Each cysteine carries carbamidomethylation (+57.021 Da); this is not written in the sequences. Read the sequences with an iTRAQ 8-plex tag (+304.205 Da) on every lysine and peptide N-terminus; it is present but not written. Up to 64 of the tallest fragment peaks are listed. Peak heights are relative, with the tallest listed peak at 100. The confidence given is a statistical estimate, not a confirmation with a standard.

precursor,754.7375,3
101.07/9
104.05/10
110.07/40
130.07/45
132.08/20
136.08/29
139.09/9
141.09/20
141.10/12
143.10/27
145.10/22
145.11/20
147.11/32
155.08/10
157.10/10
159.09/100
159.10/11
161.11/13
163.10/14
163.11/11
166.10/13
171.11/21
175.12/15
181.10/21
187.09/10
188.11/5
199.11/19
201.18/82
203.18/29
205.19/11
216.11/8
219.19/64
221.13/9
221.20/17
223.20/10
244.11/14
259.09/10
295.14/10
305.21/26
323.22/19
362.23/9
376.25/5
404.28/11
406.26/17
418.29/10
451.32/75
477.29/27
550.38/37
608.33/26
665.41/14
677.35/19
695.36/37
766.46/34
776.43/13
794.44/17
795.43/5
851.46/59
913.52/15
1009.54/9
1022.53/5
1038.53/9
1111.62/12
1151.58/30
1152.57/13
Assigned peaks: 104.05 = imm M | 159.09 = imm W | 305.21 = tag ion | 406.26 = b1 | 451.32 = y1 | 477.29 = b2 | 550.38 = y2 | 608.33 = b3 | 665.41 = y3 | 677.35 = b4-18 | 695.36 = b4 | 766.46 = y4 | 776.43 = b5-18 | 794.44 = b5 | 851.46 = b6 | 913.52 = y5 | 1111.62 = y7 | 1151.58 = b8
Top hit: TAMSVGWNPTFTDVK - 0.99
Mods: only the fixed ones
Formula: C88[13C]14H160N24[15N]2O29S
Calculated mass: 2261.1976 Da
Matched intensity: 41%
Cleavages seen: 12 of 14
Protein: riboflavin kinase (PCOR1329_LOCUS66023, A0ABN9WDU7)
Residues: 116-130
Neutral mass: 2261.191 Da
Residues the ladder does not order: W7-N8, P9-T10

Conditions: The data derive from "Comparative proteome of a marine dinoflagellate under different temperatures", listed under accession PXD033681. Sampled organism(s): Prorocentrum donghaiense. Sample details: material: cells; medium: K medium in filtered seawater (30 psu); itraq mix: 19, 22, 25 and 28 °C, two biological replicates each. Digestion was done with trypsin. For these measurements the instrument was Q Exactive and fragmentation was done by HCD.